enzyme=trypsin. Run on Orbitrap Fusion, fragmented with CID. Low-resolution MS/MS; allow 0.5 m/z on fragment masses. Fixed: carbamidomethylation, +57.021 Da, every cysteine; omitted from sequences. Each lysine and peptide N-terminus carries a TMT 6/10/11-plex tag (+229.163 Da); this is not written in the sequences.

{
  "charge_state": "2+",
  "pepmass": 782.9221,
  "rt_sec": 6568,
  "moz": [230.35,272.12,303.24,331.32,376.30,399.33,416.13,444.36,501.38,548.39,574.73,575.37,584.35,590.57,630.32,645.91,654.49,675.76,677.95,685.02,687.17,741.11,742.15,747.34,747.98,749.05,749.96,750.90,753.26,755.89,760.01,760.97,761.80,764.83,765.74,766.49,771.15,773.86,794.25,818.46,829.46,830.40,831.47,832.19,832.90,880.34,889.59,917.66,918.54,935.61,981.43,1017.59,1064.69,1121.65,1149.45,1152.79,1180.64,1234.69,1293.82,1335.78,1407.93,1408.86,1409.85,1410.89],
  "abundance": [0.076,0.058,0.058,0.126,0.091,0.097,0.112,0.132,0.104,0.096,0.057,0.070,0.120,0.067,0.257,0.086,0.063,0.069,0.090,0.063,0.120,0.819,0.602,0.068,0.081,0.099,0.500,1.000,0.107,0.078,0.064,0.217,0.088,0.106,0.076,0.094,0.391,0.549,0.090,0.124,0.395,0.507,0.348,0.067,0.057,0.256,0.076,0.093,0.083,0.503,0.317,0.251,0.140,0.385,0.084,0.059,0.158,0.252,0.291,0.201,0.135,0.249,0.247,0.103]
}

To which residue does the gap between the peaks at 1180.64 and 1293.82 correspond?
For a gap of 113.18, the match is leucine or isoleucine (L/I), with residue mass 113.08.

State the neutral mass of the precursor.
With 1.00728 as the proton mass, (m/z − 1.00728) × 2 = 1563.830 Da.

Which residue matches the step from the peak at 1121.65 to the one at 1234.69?
A difference of 113.04 is observed; it matches leucine or isoleucine (L/I), residue mass 113.08.

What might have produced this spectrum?
TLGEGMAQYLPR
Match confidence: 99%

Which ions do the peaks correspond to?
y2 at 272.12 | a1 at 303.24 | b1 at 331.32 | b2 at 444.36 | b3 at 501.38 | y4 at 548.39 | b4 at 630.32 | y6 at 747.34 | precursor-H2O²⁺ at 773.86 | b6 at 818.46 | b7 at 889.59 | y8 at 935.61 | b8 at 1017.59 | y9 at 1064.69 | y10 at 1121.65 | a9 at 1152.79 | b9 at 1180.64 | y11 at 1234.69 | b10 at 1293.82

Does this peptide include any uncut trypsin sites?
None were missed.

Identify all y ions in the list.
y2, y4, y6, y8, y9, y10 and y11.

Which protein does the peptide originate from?
RING-type E3 ubiquitin transferase (PAPYR_300, A0ABQ8UZ66), residues 507 to 518.

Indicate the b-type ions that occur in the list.
b1, b2, b3, b4, b6, b7, b8, b9 and b10.